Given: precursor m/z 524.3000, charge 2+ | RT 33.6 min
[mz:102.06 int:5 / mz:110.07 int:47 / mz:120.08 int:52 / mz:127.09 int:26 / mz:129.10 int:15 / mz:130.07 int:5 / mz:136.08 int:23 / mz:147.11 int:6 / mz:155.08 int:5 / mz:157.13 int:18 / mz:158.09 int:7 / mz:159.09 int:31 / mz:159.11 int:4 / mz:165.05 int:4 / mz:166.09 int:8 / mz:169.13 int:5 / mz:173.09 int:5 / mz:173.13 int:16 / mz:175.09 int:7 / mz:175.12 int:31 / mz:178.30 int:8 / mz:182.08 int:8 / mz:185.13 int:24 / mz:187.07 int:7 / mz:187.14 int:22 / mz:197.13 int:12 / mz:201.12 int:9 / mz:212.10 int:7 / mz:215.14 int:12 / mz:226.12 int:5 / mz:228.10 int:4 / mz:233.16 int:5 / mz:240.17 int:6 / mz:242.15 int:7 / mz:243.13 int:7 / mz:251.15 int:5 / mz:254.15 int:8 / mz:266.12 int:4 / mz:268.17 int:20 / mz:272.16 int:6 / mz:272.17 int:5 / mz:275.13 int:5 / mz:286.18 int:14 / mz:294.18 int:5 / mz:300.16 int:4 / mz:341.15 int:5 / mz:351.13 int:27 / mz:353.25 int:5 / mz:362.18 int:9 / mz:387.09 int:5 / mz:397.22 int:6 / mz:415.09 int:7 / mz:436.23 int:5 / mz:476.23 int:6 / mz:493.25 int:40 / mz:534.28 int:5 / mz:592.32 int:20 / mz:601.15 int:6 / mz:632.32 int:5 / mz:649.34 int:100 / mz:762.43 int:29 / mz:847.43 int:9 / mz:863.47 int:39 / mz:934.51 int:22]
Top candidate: IATLGVGGFGR
ID confidence: near certain, 99%
Modifications: none | Mass error: -1.7 ppm | Share of listed intensity explained: 57% | Backbone bonds with an ion: 8 of 10 | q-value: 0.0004
Peaks accounted for:
| m/z | ion |
|---|---|
| 120.08 | imm. F |
| 155.08 | int AT-H2O |
| 157.13 | a2 |
| 158.09 | y1-NH3 |
| 173.09 | int AT |
| 175.12 | y1 |
| 185.13 | b2 |
| 187.14 | int TL-CO |
| 197.13 | int TL-H2O |
| 215.14 | int TL |
| 254.15 | int TLG-H2O |
| 268.17 | b3-H2O |
| 272.16 | int TLG |
| 286.18 | b3 |
| 362.18 | y3-NH3 |
| 436.23 | y4 |
| 476.23 | y5-NH3 |
| 493.25 | y5 |
| 592.32 | y6 |
| 632.32 | y7-NH3 |
| 649.34 | y7 |
| 762.43 | y8 |
| 863.47 | y9 |
| 934.51 | y10 |

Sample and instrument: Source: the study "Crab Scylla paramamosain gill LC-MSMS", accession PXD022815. Species: Scylla paramamosain. Proteolytic enzyme: trypsin. The measurements used Orbitrap Fusion Lumos as the mass spectrometer and HCD for fragmentation.